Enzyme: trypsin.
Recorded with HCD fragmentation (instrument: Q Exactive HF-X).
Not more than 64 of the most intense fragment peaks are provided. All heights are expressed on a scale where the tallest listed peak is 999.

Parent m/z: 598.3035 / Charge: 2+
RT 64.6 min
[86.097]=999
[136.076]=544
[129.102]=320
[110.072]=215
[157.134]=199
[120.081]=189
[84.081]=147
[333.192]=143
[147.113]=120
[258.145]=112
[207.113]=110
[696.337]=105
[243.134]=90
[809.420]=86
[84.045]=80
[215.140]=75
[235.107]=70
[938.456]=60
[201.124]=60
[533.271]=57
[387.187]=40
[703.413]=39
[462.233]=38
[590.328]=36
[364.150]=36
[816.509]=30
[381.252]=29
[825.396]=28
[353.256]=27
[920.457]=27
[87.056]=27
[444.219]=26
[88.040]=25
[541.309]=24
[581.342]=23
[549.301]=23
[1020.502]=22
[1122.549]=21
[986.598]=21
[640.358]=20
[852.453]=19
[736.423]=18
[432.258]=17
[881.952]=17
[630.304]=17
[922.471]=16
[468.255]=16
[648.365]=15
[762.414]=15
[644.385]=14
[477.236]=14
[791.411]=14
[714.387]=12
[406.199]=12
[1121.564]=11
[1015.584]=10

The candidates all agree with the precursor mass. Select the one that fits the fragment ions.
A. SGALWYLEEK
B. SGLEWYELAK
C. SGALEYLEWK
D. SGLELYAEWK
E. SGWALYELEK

Select D (SGLELYAEWK). Looking at matched b and y ions, we get 3 for A, 5 for B, 3 for C, 9 for D and 2 for E.

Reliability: very strong
Identified fragments:
imm(E-H2O): 84.045
imm(K-NH3): 84.081
imm(L/I): 86.097
y1-H2O: 129.102
imm(Y): 136.076
y1: 147.113
int YA-CO: 207.113
int LE-CO: 215.140
int YA: 235.107
int LE: 243.134
b3: 258.145
y2: 333.192
int YAE: 364.150
b4: 387.187
int ELY: 406.199
y3-H2O: 444.219
y3: 462.233
int ELYA: 477.236
y4: 533.271
y5: 696.337
y6-H2O: 791.411
y6: 809.420
y7-H2O: 920.457
y7: 938.456